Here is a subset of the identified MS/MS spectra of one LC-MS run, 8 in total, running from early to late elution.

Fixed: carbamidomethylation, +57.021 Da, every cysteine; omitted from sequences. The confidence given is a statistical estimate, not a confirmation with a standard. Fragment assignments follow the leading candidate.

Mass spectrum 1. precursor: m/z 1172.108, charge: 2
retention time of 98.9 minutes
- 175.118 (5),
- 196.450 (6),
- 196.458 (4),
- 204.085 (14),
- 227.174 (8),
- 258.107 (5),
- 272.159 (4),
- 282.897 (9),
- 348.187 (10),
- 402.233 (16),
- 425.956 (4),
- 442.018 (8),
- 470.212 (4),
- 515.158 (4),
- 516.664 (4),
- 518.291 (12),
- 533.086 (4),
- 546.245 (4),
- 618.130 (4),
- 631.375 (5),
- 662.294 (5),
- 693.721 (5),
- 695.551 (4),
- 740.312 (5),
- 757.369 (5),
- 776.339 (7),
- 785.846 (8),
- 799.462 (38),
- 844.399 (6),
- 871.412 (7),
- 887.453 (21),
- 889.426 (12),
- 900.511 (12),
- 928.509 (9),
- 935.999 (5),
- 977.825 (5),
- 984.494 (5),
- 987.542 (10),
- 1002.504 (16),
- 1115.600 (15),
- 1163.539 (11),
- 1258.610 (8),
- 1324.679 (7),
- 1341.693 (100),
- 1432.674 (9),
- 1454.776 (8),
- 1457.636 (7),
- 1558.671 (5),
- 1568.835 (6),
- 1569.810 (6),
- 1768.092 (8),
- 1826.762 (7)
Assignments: 348.187 = y3 +SNK, 518.291 = y5 +GL, 631.375 = y6 +L, 799.462 = y8 +PA, 900.511 = y9 +T, 987.542 = y10 +S, 1115.600 = y12 +GA, 1341.693 = y14 +PE, 1454.776 = y15 +L, 227.174 = b2 +LL, 889.426 = b9, 1002.504 = b10 +L, 1324.679 = y14-NH3, 757.369 = b8-H2O, 871.412 = b9-H2O, 984.494 = b10-H2O, 258.107 = int. EGA
Call: LLTSSDSANLPEGASTPALGLSNK (highly likely)

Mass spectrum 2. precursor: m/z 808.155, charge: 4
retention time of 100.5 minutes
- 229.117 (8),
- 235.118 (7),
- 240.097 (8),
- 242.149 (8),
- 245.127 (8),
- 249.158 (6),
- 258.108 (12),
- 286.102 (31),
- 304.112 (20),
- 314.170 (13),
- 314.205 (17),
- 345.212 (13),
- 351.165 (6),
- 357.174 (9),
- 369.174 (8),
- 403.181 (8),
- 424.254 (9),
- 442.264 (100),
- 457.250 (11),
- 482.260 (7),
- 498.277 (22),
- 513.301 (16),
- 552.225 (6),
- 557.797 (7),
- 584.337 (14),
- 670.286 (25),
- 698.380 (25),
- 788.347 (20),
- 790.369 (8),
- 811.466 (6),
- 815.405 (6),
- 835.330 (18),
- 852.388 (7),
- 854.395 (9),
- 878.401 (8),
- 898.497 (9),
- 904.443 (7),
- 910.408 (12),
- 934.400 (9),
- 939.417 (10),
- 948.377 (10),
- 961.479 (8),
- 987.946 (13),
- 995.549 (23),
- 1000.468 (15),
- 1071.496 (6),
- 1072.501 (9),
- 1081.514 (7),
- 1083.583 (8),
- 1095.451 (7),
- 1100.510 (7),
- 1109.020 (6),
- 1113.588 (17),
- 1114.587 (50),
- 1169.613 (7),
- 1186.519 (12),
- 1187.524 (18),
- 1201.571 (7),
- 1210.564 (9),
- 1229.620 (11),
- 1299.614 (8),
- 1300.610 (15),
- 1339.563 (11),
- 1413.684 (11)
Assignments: 345.212 = y3 +PTK, 442.264 = y4 +P, 513.301 = y5 +A, 584.337 = y6 +A, 698.380 = y7 +N, 811.466 = y8 +L, 898.497 = y9 +S, 995.549 = y10 +P, 498.277 = y10 2+, 1169.613 = y12 +SS, 304.112 = b3 +SSE, 403.181 = b4 +V, 424.254 = y4-H2O, 286.102 = b3-H2O, 1186.519 = b11-H2O, 1109.020 = b20-H2O 2+, 229.117 = int. EV, 240.097 = int. EQ-H2O, 242.149 = int. QL, 258.108 = int. EQ, 357.174 = int. VEQ
Call: SSEVEQLSQSEDHLHLLQSSPSLNAAPPTK (highly likely)

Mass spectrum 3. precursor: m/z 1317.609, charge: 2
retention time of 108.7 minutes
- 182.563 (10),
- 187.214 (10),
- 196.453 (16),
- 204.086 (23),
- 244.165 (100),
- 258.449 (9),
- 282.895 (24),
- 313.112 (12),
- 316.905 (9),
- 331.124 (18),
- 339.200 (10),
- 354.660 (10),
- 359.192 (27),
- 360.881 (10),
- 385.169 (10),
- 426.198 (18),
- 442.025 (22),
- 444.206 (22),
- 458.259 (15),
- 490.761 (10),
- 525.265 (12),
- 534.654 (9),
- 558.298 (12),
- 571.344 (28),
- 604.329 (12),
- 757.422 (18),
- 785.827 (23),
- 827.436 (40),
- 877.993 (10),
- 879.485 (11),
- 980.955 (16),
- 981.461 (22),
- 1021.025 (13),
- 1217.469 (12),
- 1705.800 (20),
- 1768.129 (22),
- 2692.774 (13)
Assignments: 244.165 = y2 +PK, 359.192 = y3 +D, 458.259 = y4 +V, 571.344 = y5 +L, 757.422 = y6 +W, 1705.800 = y16, 331.124 = b4, 444.206 = b5 +L, 313.112 = b4-H2O, 426.198 = b5-H2O, 525.265 = b6-H2O
Call: SAGDLVEQEGDSQSQSSATWLVDPK (highly likely)

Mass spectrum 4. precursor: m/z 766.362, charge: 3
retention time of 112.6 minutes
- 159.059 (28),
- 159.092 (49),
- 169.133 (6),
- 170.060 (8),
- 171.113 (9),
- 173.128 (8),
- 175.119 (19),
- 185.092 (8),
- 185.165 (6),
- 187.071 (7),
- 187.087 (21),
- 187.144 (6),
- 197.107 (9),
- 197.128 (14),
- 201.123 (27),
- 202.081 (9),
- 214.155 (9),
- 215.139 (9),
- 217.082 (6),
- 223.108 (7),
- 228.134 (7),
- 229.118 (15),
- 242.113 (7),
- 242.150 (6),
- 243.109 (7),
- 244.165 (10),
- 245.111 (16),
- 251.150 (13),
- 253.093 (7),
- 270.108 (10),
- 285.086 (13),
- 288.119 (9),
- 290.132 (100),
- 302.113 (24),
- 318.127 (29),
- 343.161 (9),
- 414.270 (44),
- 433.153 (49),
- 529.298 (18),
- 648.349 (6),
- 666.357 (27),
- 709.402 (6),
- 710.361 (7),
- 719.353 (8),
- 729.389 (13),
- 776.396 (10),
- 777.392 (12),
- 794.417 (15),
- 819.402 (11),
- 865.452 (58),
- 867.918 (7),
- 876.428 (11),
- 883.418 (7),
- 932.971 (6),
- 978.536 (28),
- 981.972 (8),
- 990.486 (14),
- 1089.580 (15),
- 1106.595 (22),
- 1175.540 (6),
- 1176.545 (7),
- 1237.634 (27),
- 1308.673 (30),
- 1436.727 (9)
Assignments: 414.270 = y4, 529.298 = y5 +D, 666.357 = y6 +H, 794.417 = y7 +Q, 865.452 = y8 +A, 978.536 = y9 +I, 1106.595 = y10 +Q, 1237.634 = y11 +M, 1308.673 = y12 +A, 1436.727 = y13 +Q, 819.402 = y15 2+ +SN, 876.428 = y16 2+ +N, 932.971 = y17 2+ +L, 990.486 = y18 2+ +D, 318.127 = b2 +MW, 433.153 = b3 +D, 648.349 = y6-H2O, 777.392 = y7-NH3, 710.361 = y13-NH3 2+, 867.918 = y16-NH3 2+, 981.972 = y18-NH3 2+, 290.132 = a2, 201.123 = int. DL-CO, 202.081 = int. NS, 214.155 = int. QI-CO, 228.134 = int. LN, 229.118 = int. DL, 242.150 = int. QI, 243.109 = int. NQ, 253.093 = int. HD, 270.108 = int. DGP, 302.113 = int. WD, 343.161 = int. DLN, 159.092 = immonium W
Call: MWDLNSNQAMQIAQHDGPIK (almost certain)

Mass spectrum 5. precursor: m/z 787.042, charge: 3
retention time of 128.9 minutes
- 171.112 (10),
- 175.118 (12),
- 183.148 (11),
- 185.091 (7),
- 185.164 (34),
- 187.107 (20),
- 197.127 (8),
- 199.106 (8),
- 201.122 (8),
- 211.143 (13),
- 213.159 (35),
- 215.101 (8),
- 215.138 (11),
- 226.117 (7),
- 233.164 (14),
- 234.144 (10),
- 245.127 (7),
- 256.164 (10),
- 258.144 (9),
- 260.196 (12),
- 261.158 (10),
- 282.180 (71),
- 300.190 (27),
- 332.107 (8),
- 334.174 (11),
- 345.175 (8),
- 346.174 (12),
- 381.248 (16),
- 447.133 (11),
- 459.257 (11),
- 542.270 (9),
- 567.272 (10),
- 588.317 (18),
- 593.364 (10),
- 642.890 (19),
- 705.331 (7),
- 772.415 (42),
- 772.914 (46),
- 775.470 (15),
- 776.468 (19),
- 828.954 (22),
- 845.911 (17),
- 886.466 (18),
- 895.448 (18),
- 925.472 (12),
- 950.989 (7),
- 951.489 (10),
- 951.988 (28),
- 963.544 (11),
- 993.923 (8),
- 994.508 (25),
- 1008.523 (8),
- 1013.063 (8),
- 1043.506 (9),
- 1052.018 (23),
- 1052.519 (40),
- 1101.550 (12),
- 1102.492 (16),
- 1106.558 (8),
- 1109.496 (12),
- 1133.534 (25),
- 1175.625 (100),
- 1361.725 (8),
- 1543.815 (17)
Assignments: 260.196 = y2 +LK, 593.364 = y5 +GYL, 1133.534 = y10, 567.272 = y10 2+, 187.107 = b2 +SV, 334.174 = b3 +F, 542.270 = b5 +AH, 705.331 = b6 +Y, 993.923 = b18 2+, 1109.496 = b10-H2O
Call: SVFAHYTSFSVGGECHGYLLK (highly likely)
Probably mixed in: VLSVPDSTPFTAVLK, charge 2, m/z 787.45; its peaks: 213.159 = b2, 300.190 = b3, 775.470 = y7, 963.544 = y9, 1175.625 = y11, 1361.725 = y13

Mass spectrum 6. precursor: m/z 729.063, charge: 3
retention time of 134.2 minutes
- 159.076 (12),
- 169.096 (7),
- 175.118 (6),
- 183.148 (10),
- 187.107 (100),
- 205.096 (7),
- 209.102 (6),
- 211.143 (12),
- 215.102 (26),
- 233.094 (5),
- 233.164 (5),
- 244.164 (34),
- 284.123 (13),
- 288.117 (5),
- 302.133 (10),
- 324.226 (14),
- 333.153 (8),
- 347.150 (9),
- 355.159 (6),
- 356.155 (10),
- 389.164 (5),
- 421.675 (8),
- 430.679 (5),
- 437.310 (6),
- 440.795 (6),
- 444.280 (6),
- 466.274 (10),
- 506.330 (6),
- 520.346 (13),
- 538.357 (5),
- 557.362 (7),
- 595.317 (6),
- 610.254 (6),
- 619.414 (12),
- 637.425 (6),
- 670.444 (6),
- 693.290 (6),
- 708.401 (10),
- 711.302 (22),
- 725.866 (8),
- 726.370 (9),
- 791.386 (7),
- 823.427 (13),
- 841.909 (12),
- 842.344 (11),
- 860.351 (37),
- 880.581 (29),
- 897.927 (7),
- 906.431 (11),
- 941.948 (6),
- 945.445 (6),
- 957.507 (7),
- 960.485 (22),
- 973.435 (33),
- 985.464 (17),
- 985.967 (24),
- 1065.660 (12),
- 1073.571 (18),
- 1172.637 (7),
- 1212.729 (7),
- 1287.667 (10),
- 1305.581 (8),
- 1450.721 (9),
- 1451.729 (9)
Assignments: 244.164 = y2 +PK, 444.280 = y4 +TV, 557.362 = y5 +I, 670.444 = y6 +L, 880.581 = y8 +PL, 440.795 = y8 2+, 1065.660 = y10 +GQ, 1212.729 = y11 +F, 209.102 = b2 +HA, 860.351 = b9, 430.679 = b9 2+, 973.435 = b10 +L, 1305.581 = b13 +FGQ, 610.254 = b7-H2O, 711.302 = b8-H2O, 356.155 = b8-H2O 2+, 842.344 = b9-H2O, 421.675 = b9-H2O 2+, 945.445 = a10, 324.226 = int. PLL, 333.153 = int. FGQ, 437.310 = int. PLLI, 538.357 = int. PLLIT, 637.425 = int. PLLITV
Call: HAGSSTSTMLFGQPLLITVPK (highly likely)
Probably mixed in: DVSAETMYDVLHDIEYRK, charge 3, m/z 728.68; its peaks: 215.102 = b2, 302.133 = b3, 466.274 = y3, 595.317 = y4, 708.401 = y5, 823.427 = y6, 960.485 = y7, 1073.571 = y8, 1172.637 = y9, 1287.667 = y10, 1450.721 = y11

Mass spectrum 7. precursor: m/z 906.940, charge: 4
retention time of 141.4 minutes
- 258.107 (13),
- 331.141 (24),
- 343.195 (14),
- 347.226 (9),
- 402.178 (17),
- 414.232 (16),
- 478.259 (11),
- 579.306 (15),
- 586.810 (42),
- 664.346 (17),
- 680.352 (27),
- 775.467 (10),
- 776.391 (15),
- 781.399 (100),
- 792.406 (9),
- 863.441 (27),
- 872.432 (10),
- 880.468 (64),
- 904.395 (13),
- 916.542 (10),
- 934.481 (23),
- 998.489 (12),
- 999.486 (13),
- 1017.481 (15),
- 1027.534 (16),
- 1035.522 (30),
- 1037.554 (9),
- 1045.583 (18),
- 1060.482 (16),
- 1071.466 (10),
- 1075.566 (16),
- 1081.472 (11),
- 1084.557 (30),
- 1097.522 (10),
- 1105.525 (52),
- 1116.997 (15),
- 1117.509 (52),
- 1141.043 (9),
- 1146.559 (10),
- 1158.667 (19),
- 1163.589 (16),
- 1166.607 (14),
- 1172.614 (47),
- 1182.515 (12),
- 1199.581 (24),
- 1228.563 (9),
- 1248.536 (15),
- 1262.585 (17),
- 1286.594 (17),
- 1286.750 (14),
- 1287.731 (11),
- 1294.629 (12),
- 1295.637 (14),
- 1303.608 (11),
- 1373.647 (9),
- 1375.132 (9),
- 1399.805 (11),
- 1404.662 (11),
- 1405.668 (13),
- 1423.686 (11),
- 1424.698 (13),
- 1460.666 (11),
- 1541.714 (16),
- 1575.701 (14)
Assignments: 776.391 = y6, 1117.509 = y9 +PED, 1303.608 = y11 +SV, 1404.662 = y12 +T, 1541.714 = y13 +H, 1105.525 = y19 2+, 1141.043 = y20 2+ +A, 1262.585 = y23 2+ +GDA, 331.141 = b3 +ACV, 402.178 = b4 +A, 1286.594 = y11-NH3, 1294.629 = b26-NH3 2+, 258.107 = int. DAA, 1405.668 = y12 iso1
Call: ACVAPTTSSLLGDAAPCLGQLHTSVPEDVEMLER (highly likely)

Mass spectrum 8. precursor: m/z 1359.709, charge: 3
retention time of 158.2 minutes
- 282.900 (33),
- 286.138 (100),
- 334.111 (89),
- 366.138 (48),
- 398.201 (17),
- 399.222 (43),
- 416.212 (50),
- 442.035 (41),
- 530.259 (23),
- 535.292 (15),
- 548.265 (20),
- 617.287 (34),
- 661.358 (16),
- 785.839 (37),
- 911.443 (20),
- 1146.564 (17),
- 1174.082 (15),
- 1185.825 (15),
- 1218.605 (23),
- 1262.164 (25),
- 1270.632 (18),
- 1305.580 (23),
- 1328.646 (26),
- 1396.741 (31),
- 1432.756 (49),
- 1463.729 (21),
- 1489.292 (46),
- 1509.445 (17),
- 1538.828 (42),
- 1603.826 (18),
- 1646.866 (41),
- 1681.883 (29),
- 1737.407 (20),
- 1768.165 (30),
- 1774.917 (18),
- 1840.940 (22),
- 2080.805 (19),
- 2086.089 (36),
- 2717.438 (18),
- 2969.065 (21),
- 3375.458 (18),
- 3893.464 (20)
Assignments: 416.212 = y4, 617.287 = y6 +SN, 1146.564 = y11, 1463.729 = y14 +FVA, 2086.089 = y20, 1396.741 = y27 2+, 1681.883 = y33 2+, 286.138 = b3 +GVE, 399.222 = b4 +I, 530.259 = b5 +M, 398.201 = y4-H2O, 1737.407 = y34-NH3 2+
Call: GVEIMGQASEVLAATVGQLHPILEAVFVASSELLSNPDGK (highly likely)

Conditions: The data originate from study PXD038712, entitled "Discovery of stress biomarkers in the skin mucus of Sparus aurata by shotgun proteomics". Organism: Sparus aurata. Recorded for this sample: material: skin mucus; treatment: hypoxia. Peptides were generated by digestion with trypsin. MS/MS acquired on Q Exactive.